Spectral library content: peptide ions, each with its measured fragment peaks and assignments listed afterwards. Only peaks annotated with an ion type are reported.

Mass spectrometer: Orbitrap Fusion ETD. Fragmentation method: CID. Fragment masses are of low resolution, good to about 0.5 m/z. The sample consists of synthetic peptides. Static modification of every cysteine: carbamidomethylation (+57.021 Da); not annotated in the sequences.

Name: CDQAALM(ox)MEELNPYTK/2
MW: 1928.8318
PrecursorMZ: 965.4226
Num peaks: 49
404.14 8 b3
458.15 4 b4-NH3
475.21 6 b4
508.21 51 y4
509.28 18 y4 isotope
529.16 5 b5-NH3
546.18 8 b5
605.28 4 y5-NH3
622.27 34 y5
623.24 12 y5 isotope
642.24 4 b6-NH3
659.20 13 b6
660.32 5 b6 isotope
735.31 14 y6
789.29 7 b7-NH3
806.32 13 b7
807.29 6 b7 isotope
828.08 11 y14 2+
864.45 20 y7
865.40 10 y7 isotope
937.51 100 b8
938.45 17 b8 isotope
956.66 36 prec-H2O 2+
993.39 15 y8
994.44 8 y8 isotope
1066.34 11 b9
1067.38 6 b9 isotope
1124.46 28 y9
1125.52 16 y9 isotope
1178.39 4 b10-NH3
1195.40 15 b10
1196.43 10 b10 isotope
1271.49 41 y10
1272.53 29 y10 isotope
1290.42 4 b11-H2O
1291.52 5 b11-NH3
1308.48 26 b11
1309.46 16 b11 isotope
1384.61 30 y11
1385.57 25 y11 isotope
1404.52 4 b12-H2O
1405.48 10 b12-NH3
1406.41 4 b12-NH3 isotope
1422.45 40 b12
1423.49 32 b12 isotope
1455.64 19 y12
1456.65 17 y12 isotope
1526.56 8 y13
1527.64 8 y13 isotope
Assignment confidence: near certain

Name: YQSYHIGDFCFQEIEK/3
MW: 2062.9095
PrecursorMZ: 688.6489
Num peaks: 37
275.03 5 b2-NH3
276.06 5 y2
292.06 7 b2
340.21 26 b5 2+
389.22 5 y3
396.79 10 b6 2+
425.17 9 b7 2+
482.62 37 b8 2+
500.23 5 y4-H2O
514.27 12 a4
518.25 8 y4
542.32 33 b4
543.33 5 b4 isotope
556.28 13 b9 2+
636.39 23 b10 2+
646.12 12 y5
651.34 13 a5
679.40 100 b5
680.29 16 b5 isotope
761.96 9 y12 2+
773.83 10 b12 2+
792.29 6 b6
793.37 26 y6
794.31 6 y6 isotope
838.45 29 b13 2+
886.98 34 y14 2+
894.70 10 b14 2+
953.35 20 y7
954.30 6 y7 isotope
959.49 25 b15 2+
964.47 5 b8
1100.45 22 y8
1101.41 6 y8 isotope
1215.50 7 y9
1272.45 36 y10
1273.46 13 y10 isotope
1385.60 8 y11
Assignment confidence: very likely

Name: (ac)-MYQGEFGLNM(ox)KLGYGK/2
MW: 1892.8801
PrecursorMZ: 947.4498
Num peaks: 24
424.14 36 y4
465.08 22 b3
522.12 33 b4
537.25 32 y5
651.30 39 b5
665.34 32 y6
798.27 27 b6
855.30 23 b7
860.96 93 y15 2+
926.44 51 y8
938.22 100 prec-H2O 2+
1039.53 24 y9
1096.46 87 y10
1097.46 13 y10 isotope
1226.65 13 y11-NH3
1229.50 17 b10
1243.58 92 y11
1244.60 14 y11 isotope
1372.72 15 y12
1429.66 41 y13
1430.65 20 y13 isotope
1470.61 40 b12
1471.66 15 b12 isotope
1527.64 12 b13
Assignment confidence: near certain

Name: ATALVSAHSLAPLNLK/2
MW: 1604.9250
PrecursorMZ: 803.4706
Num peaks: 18
584.32 29 y5
586.24 7 a7
596.33 7 b7-H2O
655.33 21 y6
656.33 10 y6 isotope
717.52 17 y14 2+
768.35 21 y7
794.18 100 prec-H2O 2+
855.53 16 y8
933.38 8 b10-H2O
992.51 23 y9
993.48 8 y9 isotope
1022.49 35 b11
1023.51 9 b11 isotope
1063.55 12 y10
1150.58 17 y11
1249.61 10 y12
1344.66 19 y13-H2O
Assignment confidence: near certain

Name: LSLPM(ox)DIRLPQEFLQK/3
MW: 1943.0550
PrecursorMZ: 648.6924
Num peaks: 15
296.17 10 b3-H2O
535.34 4 y4
544.39 100 y13 3+
558.24 4 b5
580.10 15 y9 2+
582.16 63 y14 3+
636.62 36 y10 2+
673.25 6 b6
674.38 1 b6 isotope
694.04 4 y11 2+
767.54 3 y12 2+
815.87 94 y13 2+
872.67 25 y14 2+
889.41 2 y7
916.07 18 y15 2+
Assignment confidence: near certain